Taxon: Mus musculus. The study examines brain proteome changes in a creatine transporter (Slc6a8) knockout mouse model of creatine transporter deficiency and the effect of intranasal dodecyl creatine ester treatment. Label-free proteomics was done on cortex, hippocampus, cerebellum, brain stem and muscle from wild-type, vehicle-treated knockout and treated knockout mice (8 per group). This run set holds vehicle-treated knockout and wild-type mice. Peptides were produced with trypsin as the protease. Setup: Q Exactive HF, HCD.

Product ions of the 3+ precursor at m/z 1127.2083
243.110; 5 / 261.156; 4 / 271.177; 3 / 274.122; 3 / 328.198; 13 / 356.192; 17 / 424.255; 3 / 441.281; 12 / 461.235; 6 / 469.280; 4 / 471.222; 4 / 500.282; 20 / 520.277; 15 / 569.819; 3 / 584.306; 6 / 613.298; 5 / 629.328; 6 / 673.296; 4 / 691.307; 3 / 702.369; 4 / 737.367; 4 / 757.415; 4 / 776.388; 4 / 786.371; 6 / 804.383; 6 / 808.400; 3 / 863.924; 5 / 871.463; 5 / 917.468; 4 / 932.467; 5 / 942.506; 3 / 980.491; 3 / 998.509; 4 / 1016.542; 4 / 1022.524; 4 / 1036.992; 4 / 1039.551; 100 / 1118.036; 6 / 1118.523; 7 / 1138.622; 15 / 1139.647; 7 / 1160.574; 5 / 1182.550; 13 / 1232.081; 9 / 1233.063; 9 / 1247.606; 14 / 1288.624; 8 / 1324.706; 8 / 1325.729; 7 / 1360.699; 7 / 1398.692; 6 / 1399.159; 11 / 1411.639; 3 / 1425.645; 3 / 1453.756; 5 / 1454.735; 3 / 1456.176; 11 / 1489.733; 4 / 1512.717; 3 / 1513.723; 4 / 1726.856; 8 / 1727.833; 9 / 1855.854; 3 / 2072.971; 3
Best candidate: IGAGGIDGYLVEYCLEGSEEWVPANKEPVER
Estimated probability: 0.99
Matched intensity: 67% | Species: Mus musculus | Neutral mass: 3378.603 Da | Stretches of unproven order: I1-G5, G8-Y9, Y13-C14, G17-E19, P28-R31
Fragment annotation:
* 1039.551 = y9
* 500.282 = y4
* 356.192 = b5
* 520.277 = y9++
* 1138.622 = y10
* 328.198 = a5
* 1182.550 = y20++
* 441.281 = a6
* 1456.176 = y25++
* 1232.081 = y21++
* 1324.706 = y11
* 1288.624 = y22++
* 1726.856 = y15
* 804.383 = b9
* 1118.036 = y19++
* 629.328 = y5
* 786.371 = b9-H2O
* 584.306 = b7
* 1453.756 = y12
* 243.110 = GAGG internal
* 871.463 = y7
* 863.924 = y15++
* 1016.542 = b11
* 917.468 = b10
* 469.280 = b6
* 757.415 = y6
* 1022.524 = y9-NH3
* 1411.639 = b14
* 942.506 = y8
* 569.819 = y10++
* 1512.717 = y26++
* 1855.854 = y16